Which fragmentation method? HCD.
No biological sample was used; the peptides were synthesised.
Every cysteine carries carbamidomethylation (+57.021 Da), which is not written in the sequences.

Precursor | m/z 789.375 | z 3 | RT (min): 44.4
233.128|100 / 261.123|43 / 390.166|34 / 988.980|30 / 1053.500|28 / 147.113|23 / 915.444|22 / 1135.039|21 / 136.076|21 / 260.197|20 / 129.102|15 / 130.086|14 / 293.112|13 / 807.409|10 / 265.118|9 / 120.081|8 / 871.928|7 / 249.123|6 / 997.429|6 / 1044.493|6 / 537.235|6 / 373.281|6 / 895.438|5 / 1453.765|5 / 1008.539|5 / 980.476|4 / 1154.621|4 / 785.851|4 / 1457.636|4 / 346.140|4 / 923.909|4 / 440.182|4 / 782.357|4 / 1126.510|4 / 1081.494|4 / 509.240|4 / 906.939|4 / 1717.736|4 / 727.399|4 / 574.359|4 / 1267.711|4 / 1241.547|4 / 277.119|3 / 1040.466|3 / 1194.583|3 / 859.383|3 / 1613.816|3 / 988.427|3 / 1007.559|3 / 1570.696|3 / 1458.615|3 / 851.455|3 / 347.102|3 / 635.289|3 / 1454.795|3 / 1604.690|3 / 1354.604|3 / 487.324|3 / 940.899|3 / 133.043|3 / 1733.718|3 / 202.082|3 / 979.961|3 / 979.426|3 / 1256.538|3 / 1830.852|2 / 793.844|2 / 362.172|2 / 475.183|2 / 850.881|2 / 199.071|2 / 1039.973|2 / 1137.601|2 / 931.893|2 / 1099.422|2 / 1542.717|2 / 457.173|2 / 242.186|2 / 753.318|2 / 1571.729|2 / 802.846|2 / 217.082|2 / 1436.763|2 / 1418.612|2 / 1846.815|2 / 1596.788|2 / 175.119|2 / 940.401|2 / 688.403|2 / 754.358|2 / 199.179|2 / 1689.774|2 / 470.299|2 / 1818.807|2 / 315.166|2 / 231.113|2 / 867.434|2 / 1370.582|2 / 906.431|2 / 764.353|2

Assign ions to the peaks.
- 120.081: Imm-F
- 129.102: y1-H2O
- 130.086: y1-NH3
- 133.043: Imm-C(cam)
- 136.076: Imm-Y
- 147.113: y1
- 199.071: internal SE-H2O
- 202.082: internal NS
- 217.082: internal SE
- 233.128: a2
- 242.186: y2-H2O
- 249.123: internal EF-CO
- 260.197: y2
- 261.123: b2
- 265.118: internal YE-CO
- 277.119: internal EF
- 293.112: internal YE
- 315.166: internal SNL
- 347.102: internal ECG
- 362.172: a3
- 373.281: y3
- 390.166: b3
- 440.182: internal YEF
- 470.299: y4-NH3
- 487.324: y4
- 509.240: a4
- 537.235: b4
- 574.359: y5
- 688.403: y6
- 727.399: y12^2
- 753.318: b6
- 807.409: y13^2
- 851.455: y7
- 871.928: y14^2
- 906.431: y15-H2O^2
- 906.939: y15-NH3^2
- 915.444: y15^2
- 931.893: b15-NH3^2
- 940.401: b15^2
- 940.899: b15^2+i
- 979.961: y16-H2O^2
- 980.476: y16-NH3^2
- 988.427: b16-H2O^2
- 988.980: y16^2
- 997.429: b16^2
- 1007.559: y8
- 1044.493: y17-H2O^2
- 1053.500: y17^2
- 1099.422: b9
- 1126.510: y18-NH3^2
- 1135.039: y18^2
- 1137.601: y9-NH3
- 1154.621: y9
- 1267.711: y10
- 1436.763: y12-NH3
- 1453.765: y12
- 1596.788: y13-NH3
- 1613.816: y13

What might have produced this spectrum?
PYEFSECGELFRYNSNLIK - 99%